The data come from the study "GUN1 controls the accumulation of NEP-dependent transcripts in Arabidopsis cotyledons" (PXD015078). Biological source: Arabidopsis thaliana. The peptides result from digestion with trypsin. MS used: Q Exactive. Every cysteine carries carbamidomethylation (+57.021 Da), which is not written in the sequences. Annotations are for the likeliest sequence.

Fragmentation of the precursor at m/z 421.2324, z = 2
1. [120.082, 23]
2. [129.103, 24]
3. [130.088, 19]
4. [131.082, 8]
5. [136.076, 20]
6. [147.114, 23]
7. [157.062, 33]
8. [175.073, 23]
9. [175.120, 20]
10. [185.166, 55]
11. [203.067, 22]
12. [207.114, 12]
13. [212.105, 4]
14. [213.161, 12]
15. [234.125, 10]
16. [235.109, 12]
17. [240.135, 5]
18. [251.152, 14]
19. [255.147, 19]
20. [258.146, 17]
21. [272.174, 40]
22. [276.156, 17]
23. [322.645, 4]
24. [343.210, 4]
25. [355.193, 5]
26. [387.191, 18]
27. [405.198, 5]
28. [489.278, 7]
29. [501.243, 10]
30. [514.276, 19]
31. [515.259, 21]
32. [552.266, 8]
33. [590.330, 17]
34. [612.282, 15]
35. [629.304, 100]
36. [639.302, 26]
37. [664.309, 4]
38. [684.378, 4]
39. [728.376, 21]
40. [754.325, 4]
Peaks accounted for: [(175.120, "y1"), (185.166, "a2"), (213.161, "b2"), (255.147, "y2-NH3"), (272.174, "y2"), (515.259, "y5"), (612.282, "y6-NH3"), (629.304, "y6"), (728.376, "y7")]
Top hit: IVNGGEPR (prob. 99%)
Share of listed intensity explained: 42%
Backbone bonds with an ion: 5 of 7
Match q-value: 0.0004
Source protein: Uncharacterized protein At2g38710 (At2g38710, Q9ZVJ2)
Location: 44-51
Protein's organism: Arabidopsis thaliana
Neutral mass: 840.450 Da